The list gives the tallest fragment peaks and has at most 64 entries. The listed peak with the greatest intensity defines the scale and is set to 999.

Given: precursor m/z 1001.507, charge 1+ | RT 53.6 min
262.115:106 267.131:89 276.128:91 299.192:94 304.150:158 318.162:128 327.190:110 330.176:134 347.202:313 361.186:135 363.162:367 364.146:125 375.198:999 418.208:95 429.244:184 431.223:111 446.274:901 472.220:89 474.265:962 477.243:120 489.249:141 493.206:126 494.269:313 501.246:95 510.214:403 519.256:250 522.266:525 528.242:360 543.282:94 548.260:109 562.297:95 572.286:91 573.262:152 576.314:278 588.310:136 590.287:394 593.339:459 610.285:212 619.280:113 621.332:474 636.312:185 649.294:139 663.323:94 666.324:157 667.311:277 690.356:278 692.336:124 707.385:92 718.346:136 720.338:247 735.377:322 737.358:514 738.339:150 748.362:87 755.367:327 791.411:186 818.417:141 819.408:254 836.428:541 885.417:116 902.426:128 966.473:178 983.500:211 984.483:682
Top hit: VFAGVFNTF
Assignment confidence: confident
PTMs: none
Molecular formula: C50H68N10O12
Backbone bonds with an ion: 7 of 8
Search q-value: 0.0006
Protein match: Coagulation factor XIII A chain (F13A1, P00488)
Protein's organism: Homo sapiens
Fragment assignments:
262.12,internal-FN
267.13,y2
276.13,internal-FAG
347.20,a4
361.19,internal-VFN
363.16,y3-H2O
375.20,b4
418.21,internal-GVFN
446.27,a5
474.27,b5
528.24,y4
593.34,a6
610.29,y5-NH3
621.33,b6
666.32,y6-H2O
667.31,y6-NH3
707.39,a7
718.35,b7-NH3
735.38,b7
737.36,y7-H2O
738.34,y7-NH3
755.37,y7
818.42,b8-H2O
819.41,b8-NH3
836.43,b8
885.42,y8-NH3
902.43,y8
983.50,p-H2O
984.48,p-NH3

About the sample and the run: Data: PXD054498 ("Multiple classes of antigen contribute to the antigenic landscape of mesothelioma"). Sample source (organism): Homo sapiens. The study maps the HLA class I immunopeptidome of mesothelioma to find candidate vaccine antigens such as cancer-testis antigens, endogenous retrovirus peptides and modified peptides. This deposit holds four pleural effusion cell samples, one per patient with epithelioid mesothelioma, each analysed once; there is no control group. Sample details: material: pleural effusion cells; clinical group: epithelioid malignant pleural mesothelioma; extract: HLA class I peptides (W6/32 immunoprecipitation). Digestion protocol: none (no protease). Run on Bruker Daltonics timsTOF series.